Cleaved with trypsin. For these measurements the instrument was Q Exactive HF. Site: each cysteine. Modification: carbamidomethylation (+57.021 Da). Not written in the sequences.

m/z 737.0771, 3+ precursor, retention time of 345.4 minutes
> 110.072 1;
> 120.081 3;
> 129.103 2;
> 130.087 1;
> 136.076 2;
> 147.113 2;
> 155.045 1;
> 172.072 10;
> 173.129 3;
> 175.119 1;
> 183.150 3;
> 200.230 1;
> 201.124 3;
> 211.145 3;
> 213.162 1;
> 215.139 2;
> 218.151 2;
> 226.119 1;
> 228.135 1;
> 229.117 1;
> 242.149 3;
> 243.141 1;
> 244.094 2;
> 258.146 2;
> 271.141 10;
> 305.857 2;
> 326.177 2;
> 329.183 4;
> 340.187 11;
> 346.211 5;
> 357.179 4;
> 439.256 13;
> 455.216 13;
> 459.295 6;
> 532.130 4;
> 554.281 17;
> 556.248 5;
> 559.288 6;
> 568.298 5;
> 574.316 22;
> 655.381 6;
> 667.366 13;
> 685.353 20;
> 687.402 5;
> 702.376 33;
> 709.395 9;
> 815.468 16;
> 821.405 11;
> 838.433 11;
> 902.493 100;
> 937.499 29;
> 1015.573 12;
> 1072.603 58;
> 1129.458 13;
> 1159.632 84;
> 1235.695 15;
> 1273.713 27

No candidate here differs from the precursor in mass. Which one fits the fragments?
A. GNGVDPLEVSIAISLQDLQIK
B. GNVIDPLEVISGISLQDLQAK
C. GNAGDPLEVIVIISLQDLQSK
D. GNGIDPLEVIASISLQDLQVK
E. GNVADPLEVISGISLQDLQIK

B fits best.

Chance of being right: 99%
Fragment annotation: 147.113 (y1 +K), 218.151 (y2 +A), 346.211 (y3 +Q), 459.295 (y4 +L), 574.316 (y5 +D), 702.376 (y6 +Q), 815.468 (y7 +L), 902.493 (y8 +S), 1015.573 (y9 +I), 1072.603 (y10 +G), 1159.632 (y11 +S), 172.072 (b2 +GN), 271.141 (b3 +V), 709.395 (b7), 838.433 (b8 +E), 937.499 (b9 +V), 129.103 (y1-H2O), 130.087 (y1-NH3), 201.124 (y2-NH3), 329.183 (y3-NH3), 685.353 (y6-NH3), 155.045 (b2-NH3), 821.405 (b8-NH3), 183.150 (internal PL-CO), 211.145 (internal PL), 213.162 (internal VI), 229.117 (internal ID), 242.149 (internal LQ), 244.094 (internal QD), 258.146 (internal ISG), 340.187 (internal PLE), 357.179 (internal LQD), 439.256 (internal IDPL), 455.216 (internal DPLE)